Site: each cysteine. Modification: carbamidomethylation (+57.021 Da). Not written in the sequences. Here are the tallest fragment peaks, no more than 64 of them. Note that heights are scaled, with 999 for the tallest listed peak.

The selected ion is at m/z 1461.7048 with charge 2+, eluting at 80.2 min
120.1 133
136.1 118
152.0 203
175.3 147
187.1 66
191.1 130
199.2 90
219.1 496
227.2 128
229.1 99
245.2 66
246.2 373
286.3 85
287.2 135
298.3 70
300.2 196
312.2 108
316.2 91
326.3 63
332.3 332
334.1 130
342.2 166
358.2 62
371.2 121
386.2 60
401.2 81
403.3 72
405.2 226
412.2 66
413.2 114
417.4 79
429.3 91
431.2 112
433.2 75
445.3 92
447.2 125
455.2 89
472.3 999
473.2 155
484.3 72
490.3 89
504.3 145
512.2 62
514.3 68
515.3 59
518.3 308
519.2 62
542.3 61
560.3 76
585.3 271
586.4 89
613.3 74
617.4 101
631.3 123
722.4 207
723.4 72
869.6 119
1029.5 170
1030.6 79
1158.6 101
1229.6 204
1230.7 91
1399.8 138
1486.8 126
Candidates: {"FAIIDAVN[Deamidated]GEEYLSGLAECFHLPEAR": "45%", "FAIIDAVNGEEYLSGLAECFHLPEAR isolated at M+1": "20%"}
Precursor neutral mass: 2921.395 Da
Explained peaks, taking the likeliest candidate: 136.1 imm. Y | 175.3 y1 | 191.1 a2 | 219.1 b2 | 229.1 y2-NH3 | 246.2 y2 | 332.3 b3 | 358.2 y3-NH3 | 417.4 a4 | 445.3 b4 | 455.2 y4-NH3 | 472.3 y4 | 473.2 y4 M+1 | 542.3 b5-H2O | 560.3 b5 | 585.3 y5 | 586.4 y5 M+1 | 613.3 b6-H2O | 631.3 b6 | 722.4 y6 | 723.4 y6 M+1 | 869.6 y7 | 1029.5 y8 | 1158.6 y9 | 1229.6 y10 | 1230.7 y10 M+1 | 1399.8 y12 | 1486.8 y13

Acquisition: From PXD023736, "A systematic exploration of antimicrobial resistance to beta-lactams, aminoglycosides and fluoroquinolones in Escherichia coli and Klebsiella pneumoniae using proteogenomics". The origin of the sample is Escherichia coli. Clinical Escherichia coli and Klebsiella pneumoniae isolates were profiled by whole genome sequencing, broth microdilution susceptibility testing and shotgun proteomics to see which antimicrobial resistance proteins can be detected by LC-MS/MS and explain resistance to beta-lactams, aminoglycosides and fluoroquinolones. Protein abundances, including porins, were compared between resistant and susceptible isolates. Sample conditions: material: cell pellet; medium: Mueller-Hinton II broth; time: overnight culture. Proteolytic enzyme: trypsin. Mass spectrometer Orbitrap Fusion Lumos, fragmentation HCD. Low-resolution MS/MS; allow 0.5 m/z on fragment masses.